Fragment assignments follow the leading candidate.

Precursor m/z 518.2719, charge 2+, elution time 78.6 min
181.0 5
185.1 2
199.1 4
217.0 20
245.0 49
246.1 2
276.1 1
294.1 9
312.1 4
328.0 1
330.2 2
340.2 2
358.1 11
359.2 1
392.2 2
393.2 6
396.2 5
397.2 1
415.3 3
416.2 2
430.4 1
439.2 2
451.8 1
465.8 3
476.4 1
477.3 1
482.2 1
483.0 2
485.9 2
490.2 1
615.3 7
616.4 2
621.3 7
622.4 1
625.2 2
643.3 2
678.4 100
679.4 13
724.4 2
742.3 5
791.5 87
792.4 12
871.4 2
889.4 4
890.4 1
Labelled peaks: 294.1 (y2), 393.2 (y3), 621.3 (y5), 678.4 (y6), 791.5 (y7), 396.2 (y7++), 245.0 (b2), 358.1 (b3), 415.3 (b4), 643.3 (b6), 742.3 (b7), 889.4 (b8), 340.2 (b3-H2O), 871.4 (b8-H2O), 217.0 (a2), 330.2 (a3), 615.3 (a6), 359.2 (b3 M+1), 622.4 (y5 M+1), 679.4 (y6 M+1), 792.4 (y7 M+1), 890.4 (b8 M+1)
Likeliest peptide: DELGDIVFK
Estimated confidence: high, 99%
Competing matches: none in contention
Modified residues: none
Source protein: Uncharacterized protein (mhp279, Q601C3)
Organism: Mesomycoplasma hyopneumoniae
Order not shown by the fragments: D1-E2, D5-I6

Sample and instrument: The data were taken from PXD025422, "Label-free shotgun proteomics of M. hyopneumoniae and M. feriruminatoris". The study covers Mesomycoplasma hyopneumoniae 232 and Mycoplasma feriruminatoris. The sample: strain: 232; material: cells; medium: Hayflick medium without glucose with 0.5% sodium pyruvate; time: 48 h growth. Peptides were produced with trypsin as the protease. Measured on LTQ Orbitrap Velos (CID). Fragments were measured at unit resolution, so match them within 0.5 m/z.